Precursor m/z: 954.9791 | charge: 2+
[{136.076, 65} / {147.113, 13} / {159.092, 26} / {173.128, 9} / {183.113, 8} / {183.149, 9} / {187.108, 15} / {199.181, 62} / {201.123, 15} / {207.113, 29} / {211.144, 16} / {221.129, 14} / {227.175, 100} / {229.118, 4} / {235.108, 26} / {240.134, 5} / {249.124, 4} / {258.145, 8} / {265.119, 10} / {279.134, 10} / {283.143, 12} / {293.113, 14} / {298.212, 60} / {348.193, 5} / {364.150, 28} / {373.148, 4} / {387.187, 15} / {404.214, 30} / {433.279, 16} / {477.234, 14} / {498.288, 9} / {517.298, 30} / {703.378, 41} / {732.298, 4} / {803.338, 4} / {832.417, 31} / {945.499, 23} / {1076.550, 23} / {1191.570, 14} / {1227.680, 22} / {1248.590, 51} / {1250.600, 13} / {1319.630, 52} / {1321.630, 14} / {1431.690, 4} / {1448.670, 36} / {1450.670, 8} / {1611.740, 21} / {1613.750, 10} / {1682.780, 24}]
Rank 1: LLAYEAGDMLEWIQEK
Confidence: confident, 99%
PTMs: none | Elemental formula: C87H133N19O27S | Monoisotopic mass: 1907.9339 Da | Precursor mass error: +5.1 ppm | Intensity explained: 79% | Organism: Mus musculus | Observed mass: 1907.944 Da | Order not fixed by the main ion series: Q14-E15
Assigned peaks: 136.076 immonium Y, 147.113 y1, 159.092 immonium W, 199.181 a2, 207.113 int. AY-CO, 227.175 b2, 235.108 int. AY, 258.145 y2-H2O, 265.119 int. YE-CO, 293.113 int. YE, 298.212 b3, 348.193 int. LAY, 364.150 int. AYE, 387.187 y3-NH3, 404.214 y3, 477.234 int. LAYE, 517.298 y4, 703.378 y5, 832.417 y6, 945.499 y7, 1076.550 y8, 1191.570 y9, 1248.590 y10, 1319.630 y11, 1448.670 y12, 1611.740 y13, 1682.780 y14

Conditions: The sample was sourced from Mus musculus. Enzyme used for proteolysis: trypsin. Note that the instrument was Q Exactive.